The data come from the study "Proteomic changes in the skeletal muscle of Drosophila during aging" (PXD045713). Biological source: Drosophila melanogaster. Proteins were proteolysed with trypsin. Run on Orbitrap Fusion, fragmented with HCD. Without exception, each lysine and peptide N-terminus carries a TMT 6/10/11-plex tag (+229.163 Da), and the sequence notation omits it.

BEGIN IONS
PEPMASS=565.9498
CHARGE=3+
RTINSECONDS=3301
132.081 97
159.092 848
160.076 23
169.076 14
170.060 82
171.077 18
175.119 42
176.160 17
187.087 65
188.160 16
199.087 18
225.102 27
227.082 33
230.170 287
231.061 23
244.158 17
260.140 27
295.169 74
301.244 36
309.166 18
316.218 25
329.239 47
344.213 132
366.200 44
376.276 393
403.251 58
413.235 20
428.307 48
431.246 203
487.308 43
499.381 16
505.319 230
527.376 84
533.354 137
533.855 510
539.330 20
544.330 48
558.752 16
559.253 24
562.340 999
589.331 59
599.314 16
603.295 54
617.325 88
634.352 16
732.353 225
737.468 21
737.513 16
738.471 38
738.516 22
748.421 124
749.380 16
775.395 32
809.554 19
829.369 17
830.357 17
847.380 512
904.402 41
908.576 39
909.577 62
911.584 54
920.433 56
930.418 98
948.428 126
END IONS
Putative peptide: NSWDDTWGEK
Match confidence: 99%
Modifications: only the fixed ones; Calculated monoisotopic mass: 1694.8306 Da; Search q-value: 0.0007; Source protein: RH39096p (CtsK2, A1ZAU4); Position in protein: 388-397; Measured neutral mass: 1694.828 Da; Order not shown by the fragments: none
Peaks accounted for: {"imm W": 159.092, "whole tag": 230.170, "int DD": 231.061, "y2-H2O^2+": 244.158, "a1": 316.218, "b1": 344.213, "y4-NH3^2+": 366.200, "y1": 376.276, "a2": 403.251, "b2-H2O": 413.235, "b2": 431.246, "y2-H2O": 487.308, "y2": 505.319, "y3-H2O": 544.330, "y3": 562.340, "a3": 589.331, "b3-H2O": 599.314, "b3": 617.325, "b4": 732.353, "y4": 748.421, "b5-H2O": 829.369, "b5-NH3": 830.357, "b5": 847.380, "a6": 920.433, "b6-H2O": 930.418, "b6": 948.428}